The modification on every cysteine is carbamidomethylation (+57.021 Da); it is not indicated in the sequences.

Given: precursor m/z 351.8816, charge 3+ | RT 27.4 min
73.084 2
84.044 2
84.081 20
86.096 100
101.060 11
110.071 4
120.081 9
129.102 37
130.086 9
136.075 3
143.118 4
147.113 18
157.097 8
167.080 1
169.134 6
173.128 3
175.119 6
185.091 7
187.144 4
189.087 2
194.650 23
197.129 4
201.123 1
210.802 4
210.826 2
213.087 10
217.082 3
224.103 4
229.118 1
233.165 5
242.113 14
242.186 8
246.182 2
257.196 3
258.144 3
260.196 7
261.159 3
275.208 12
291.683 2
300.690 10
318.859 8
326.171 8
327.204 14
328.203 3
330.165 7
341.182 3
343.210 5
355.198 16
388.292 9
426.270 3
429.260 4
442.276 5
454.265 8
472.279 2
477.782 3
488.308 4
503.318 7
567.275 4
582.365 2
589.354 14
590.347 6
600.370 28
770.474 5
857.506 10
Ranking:
- LLHTDTLLK, probability 60%
Peak annotations:
73.084 2 none
84.044 2 none
84.081 20 imm K-NH3
86.096 100 imm L/I
101.060 11 none
110.071 4 imm H
120.081 9 none
129.102 37 y1-H2O
130.086 9 y1-NH3
136.075 3 none
143.118 4 none
147.113 18 y1
157.097 8 none
167.080 1 none
169.134 6 none
173.128 3 none
175.119 6 none
185.091 7 none
187.144 4 y3 2+
189.087 2 none
194.650 23 none
197.129 4 none
201.123 1 none
210.802 4 none
210.826 2 none
213.087 10 none
217.082 3 none
224.103 4 none
229.118 1 none
233.165 5 none
242.113 14 none
242.186 8 y2-H2O
246.182 2 none
257.196 3 none
258.144 3 none
260.196 7 y2
261.159 3 none
275.208 12 none
291.683 2 none
300.690 10 none
318.859 8 none
326.171 8 none
327.204 14 none
328.203 3 none
330.165 7 DTL internal
341.182 3 b6 2+
343.210 5 none
355.198 16 none
388.292 9 none
426.270 3 none
429.260 4 none
442.276 5 none
454.265 8 b8 2+
472.279 2 none
477.782 3 none
488.308 4 none
503.318 7 none
567.275 4 none
582.365 2 none
589.354 14 y5
590.347 6 none
600.370 28 none
770.474 5 none
857.506 10 none

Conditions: Source species: Homo sapiens. Sample conditions: material: aortic valve leaflet; extract: 4 M guanidine hydrochloride extract (core matrisome), deglycosylated. Digestion of the proteins employed trypsin. Instrument and fragmentation method: Q Exactive HF, HCD.